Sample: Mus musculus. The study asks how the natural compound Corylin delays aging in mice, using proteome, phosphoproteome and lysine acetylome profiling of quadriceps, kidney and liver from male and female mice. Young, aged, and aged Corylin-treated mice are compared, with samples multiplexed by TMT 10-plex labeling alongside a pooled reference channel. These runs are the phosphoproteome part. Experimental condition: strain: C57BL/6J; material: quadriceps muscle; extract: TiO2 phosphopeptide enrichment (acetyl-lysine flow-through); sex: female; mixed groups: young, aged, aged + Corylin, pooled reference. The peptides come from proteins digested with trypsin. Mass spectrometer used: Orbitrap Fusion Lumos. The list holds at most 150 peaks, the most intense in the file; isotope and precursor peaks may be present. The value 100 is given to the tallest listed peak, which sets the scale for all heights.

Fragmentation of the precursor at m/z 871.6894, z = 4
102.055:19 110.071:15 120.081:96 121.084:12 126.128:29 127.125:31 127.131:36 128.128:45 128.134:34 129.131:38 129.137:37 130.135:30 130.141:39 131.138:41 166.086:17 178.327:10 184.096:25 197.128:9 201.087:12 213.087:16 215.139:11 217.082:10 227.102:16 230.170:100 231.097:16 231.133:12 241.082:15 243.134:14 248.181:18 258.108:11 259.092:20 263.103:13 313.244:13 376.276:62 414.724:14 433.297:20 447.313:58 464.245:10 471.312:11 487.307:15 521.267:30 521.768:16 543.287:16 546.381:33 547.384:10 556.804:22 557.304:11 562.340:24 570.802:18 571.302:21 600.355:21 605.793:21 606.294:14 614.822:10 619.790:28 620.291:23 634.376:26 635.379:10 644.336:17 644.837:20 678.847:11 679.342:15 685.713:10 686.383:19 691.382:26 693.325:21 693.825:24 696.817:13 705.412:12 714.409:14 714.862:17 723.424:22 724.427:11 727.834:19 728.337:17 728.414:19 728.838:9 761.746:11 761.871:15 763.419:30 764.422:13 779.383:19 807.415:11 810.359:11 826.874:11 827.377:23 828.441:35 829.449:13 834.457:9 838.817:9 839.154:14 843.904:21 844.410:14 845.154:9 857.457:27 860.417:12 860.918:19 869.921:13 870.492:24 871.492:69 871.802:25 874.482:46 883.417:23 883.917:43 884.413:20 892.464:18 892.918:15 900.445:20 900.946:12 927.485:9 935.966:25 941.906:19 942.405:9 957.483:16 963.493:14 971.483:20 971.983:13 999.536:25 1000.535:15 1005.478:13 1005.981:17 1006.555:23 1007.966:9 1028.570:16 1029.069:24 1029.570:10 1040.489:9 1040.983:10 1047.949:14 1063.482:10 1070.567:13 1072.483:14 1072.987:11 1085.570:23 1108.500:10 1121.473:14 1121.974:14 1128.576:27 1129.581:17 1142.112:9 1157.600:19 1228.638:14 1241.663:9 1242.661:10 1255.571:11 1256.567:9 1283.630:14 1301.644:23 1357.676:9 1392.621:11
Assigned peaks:
376.276	y1
433.297	y2
562.340	y3
691.382	y4
828.441	y5
414.724	y5++
957.483	y6
1070.567	y7
1157.600	y8
1228.638	y9
614.822	y9++
1357.676	y10
679.342	y10++
714.862	y11++
779.383	y12++
843.904	y13++
900.445	y14++
935.966	y15++
971.483	y16++
471.312	b2
600.355	b3
728.414	b4
857.457	b5
1085.570	b6
543.287	b6++
1301.644	b8
807.415	b11++
1283.630	b8-H2O
102.055	imm(E)
110.071	imm(H)
230.170	intact tag
126.128	reporter
127.125	reporter
127.131	reporter
128.128	reporter
128.134	reporter
129.131	reporter
129.137	reporter
130.135	reporter
130.141	reporter
131.138	reporter
829.449	y5 isotope
844.410	y13++ isotope
900.946	y14++ isotope
971.983	y16++ isotope
What it could be:
- (tmt)-QIEQEK(succ)SELQAALEEAEASLEHEEGK(tmt)	0.90
Modified residues: a TMT 6/10/11-plex tag on the N-terminus, succinylation on K6 and a TMT 6/10/11-plex tag on K26
Formula: C142[13C]8H241N35[15N]2O57
Calculated monoisotopic mass: 3482.7306 Da
Bonds covered: 22 of 25
Taxon: Mus musculus
Measured neutral mass: 3482.728 Da
Residues whose order the peaks leave open: Q1-I2, S7-E8, L9-Q10